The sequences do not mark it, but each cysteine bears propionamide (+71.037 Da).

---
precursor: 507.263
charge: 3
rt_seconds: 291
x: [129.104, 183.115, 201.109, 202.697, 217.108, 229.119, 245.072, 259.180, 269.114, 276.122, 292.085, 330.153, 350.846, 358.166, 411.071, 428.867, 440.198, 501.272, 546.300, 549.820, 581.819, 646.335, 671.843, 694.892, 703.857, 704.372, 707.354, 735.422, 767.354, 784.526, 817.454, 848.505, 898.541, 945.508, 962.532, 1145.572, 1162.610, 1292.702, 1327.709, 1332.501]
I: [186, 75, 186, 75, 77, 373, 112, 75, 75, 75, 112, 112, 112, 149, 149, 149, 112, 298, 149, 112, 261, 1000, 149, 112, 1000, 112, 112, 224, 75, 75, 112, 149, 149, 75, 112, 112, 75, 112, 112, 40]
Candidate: LDEAENLAM[Oxidation]KGGKK [99%]
Calculated mass: 1518.7712 Da; Intensity explained: 58%; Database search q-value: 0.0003
Ions assigned: 259.180 y5 2+; 735.422 y7 +AM[Oxidation]; 848.505 y8 +L; 962.532 y9 +N; 546.300 y10 2+ +E; 1162.610 y11 +A; 581.819 y11 2+; 646.335 y12 2+ +E; 703.857 y13 2+ +D; 229.119 b2 +LD; 358.166 b3 +E; 129.104 y1-H2O; 945.508 y9-NH3; 549.820 y11-CH4SO 2+; 767.354 b7-H2O

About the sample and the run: The sample analysed here came from Dicentrarchus labrax. Proteolysis: trypsin. Measurements were performed with TripleTOF 5600 as the instrument.